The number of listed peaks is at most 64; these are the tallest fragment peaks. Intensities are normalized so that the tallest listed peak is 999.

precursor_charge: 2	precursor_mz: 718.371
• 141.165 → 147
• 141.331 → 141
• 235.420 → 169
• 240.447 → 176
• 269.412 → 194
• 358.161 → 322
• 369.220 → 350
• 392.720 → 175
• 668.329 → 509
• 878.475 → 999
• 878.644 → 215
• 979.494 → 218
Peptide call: IEDVTPIPSDSTR(+6) (prob. 0.85)
Modifications: a heavy SILAC label on R13
Calculated monoisotopic mass: 1434.7298 Da
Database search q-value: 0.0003
Protein match: Small ribosomal subunit protein uS11 (RPS14, P62263)
Location: 129-141
Protein's organism: Homo sapiens
Precursor neutral mass: 1434.727 Da
Residues whose order the peaks leave open: I1-D3, V4-T5, P6-I7, P8-D10, S11-R13
Interpreted peaks: b3 = 358.161, y3 = 369.220, y6 = 668.329, y8 = 878.475

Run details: The material is from Homo sapiens. Sample details: strain: HEK293T; material: cells; extract: FLAG pull-down of PP7-tagged RNA. The proteins underwent trypsin digestion. Tandem mass spectra were obtained on Orbitrap Fusion by means of HCD fragmentation.